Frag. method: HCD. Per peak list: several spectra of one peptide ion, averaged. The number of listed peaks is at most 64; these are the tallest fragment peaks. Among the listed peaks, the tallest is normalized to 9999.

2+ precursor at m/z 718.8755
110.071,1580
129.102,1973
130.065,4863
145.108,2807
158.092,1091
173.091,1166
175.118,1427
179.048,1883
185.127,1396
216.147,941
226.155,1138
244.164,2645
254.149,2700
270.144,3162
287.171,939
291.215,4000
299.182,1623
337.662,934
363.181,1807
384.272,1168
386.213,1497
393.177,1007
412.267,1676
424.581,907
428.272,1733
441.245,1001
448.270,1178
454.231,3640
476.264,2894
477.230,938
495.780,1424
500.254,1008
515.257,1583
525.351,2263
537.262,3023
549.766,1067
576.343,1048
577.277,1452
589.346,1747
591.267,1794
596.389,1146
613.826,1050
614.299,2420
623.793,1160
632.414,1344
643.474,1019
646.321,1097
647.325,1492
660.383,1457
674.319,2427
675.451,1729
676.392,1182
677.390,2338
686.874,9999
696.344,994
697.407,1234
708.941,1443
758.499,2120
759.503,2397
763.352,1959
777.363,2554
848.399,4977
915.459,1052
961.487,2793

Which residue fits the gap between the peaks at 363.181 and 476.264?
A residue mass of 113.084, that of leucine or isoleucine (L/I), matches the observed gap of 113.083.

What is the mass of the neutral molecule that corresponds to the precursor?
Result 1435.736 Da; calc: (m/z − 1.00728) × 2.

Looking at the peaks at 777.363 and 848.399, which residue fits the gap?
The match is alanine (A): gap 71.036, residue mass 71.037.

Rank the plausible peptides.
(+144.10)-AM(+15.99)ILAYNNPNR
Conf.: secure, 99%
Other candidates: -

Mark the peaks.
145.108 intact tag
158.092 y1-NH3
175.118 y1
216.147 b1
299.182 b2-CH4SO
363.181 b2
386.213 y3
412.267 b3-CH4SO
448.270 a3
476.264 b3
500.254 y4
525.351 b4-CH4SO
589.346 b4
596.389 b5-CH4SO
614.299 y5
660.383 b5
686.874 precursor-CH4SO 2+
777.363 y6
848.399 y7
961.487 y8

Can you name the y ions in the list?
y1, y3, y4, y5, y6, y7 and y8.

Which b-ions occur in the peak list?
b1, b2, b3, b4 and b5.